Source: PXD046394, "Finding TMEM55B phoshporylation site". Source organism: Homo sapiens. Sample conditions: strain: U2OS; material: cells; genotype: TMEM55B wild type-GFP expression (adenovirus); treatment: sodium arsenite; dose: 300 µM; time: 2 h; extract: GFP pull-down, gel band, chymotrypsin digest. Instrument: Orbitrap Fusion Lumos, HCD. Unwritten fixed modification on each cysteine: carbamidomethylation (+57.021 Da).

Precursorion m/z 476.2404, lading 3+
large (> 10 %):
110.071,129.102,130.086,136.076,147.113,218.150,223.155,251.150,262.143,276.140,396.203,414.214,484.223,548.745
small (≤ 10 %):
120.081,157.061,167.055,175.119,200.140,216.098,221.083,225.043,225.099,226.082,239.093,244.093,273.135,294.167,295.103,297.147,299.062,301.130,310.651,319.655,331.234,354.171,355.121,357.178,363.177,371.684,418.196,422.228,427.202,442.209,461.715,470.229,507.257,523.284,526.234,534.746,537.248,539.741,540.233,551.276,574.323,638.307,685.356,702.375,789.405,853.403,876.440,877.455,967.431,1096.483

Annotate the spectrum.
imm(H) 110.071
y1-H2O 129.102
y1-NH3 130.086
imm(Y) 136.076
y1 147.113
y2-H2O 200.140
int(SQ) 216.098
y2 218.150
a2 223.155
int(HS) 225.099
int(NE-H2O) 226.082
int(NE) 244.093
b2 251.150
int(YH-CO) 273.135
b4 2+ 276.140
int(YH) 301.130
b5-H2O 2+ 310.651
b5 2+ 319.655
y3 331.234
b6-H2O 2+ 354.171
int(NEL) 357.178
b6 2+ 363.177
b3-H2O 396.203
b3 414.214
b7-H2O 2+ 418.196
b7 2+ 427.202
b8 2+ 484.223
y9 2+ 507.257
b9-H2O 2+ 539.741
b9-NH3 2+ 540.233
b9 2+ 548.745
b4 551.276
y5 574.323
b5 638.307
y6-NH3 685.356
y6 702.375
y7 789.405
b7 853.403
y8 876.440
b8 967.431
b9 1096.483

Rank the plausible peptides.
#1 HLYHSSQNELAK, 99%

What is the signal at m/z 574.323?
m/z 574.323 represents y5, namely the last 5 residues (NELAK), charge 1+.

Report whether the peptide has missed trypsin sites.
No missed sites.

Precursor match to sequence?
The expected m/z is 476.2406, making the error -0.5 ppm.